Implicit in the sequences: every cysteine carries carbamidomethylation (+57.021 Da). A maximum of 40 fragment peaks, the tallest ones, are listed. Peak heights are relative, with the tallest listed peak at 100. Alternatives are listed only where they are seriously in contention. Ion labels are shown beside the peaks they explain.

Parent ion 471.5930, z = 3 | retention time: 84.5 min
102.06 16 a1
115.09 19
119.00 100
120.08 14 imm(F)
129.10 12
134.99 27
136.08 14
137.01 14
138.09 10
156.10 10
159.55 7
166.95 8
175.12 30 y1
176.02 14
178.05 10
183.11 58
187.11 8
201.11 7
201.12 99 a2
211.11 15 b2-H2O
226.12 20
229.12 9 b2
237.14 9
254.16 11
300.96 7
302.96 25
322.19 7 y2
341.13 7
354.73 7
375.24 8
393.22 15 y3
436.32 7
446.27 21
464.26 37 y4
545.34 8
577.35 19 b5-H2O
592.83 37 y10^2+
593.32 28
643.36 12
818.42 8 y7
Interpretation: EVPRIPQEAAFR [secure, 99%]
Mods: none
Precursor error: -0.0 ppm
Intensity explained: 39%
Backbone bonds with an ion: 6 of 11
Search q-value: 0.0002
Protein: Uncharacterized protein (LtaPh_0807300, A0A640KB24)
Order not shown by the fragments: E1-V2, P3-I5, P6-E8
Probable second peptide in the scan: KLGLCAPQVALSR, charge 3, m/z 471.61; its peaks: y3 at 375.24, y4 at 446.27, y5 at 545.34, b6 at 643.36

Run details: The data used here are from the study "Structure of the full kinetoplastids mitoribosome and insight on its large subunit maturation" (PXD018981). Species in the dataset: Leishmania tarentolae and Trypanosoma cruzi cruzi. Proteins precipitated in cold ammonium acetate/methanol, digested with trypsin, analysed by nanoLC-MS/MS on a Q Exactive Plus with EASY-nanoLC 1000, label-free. The digestion used trypsin.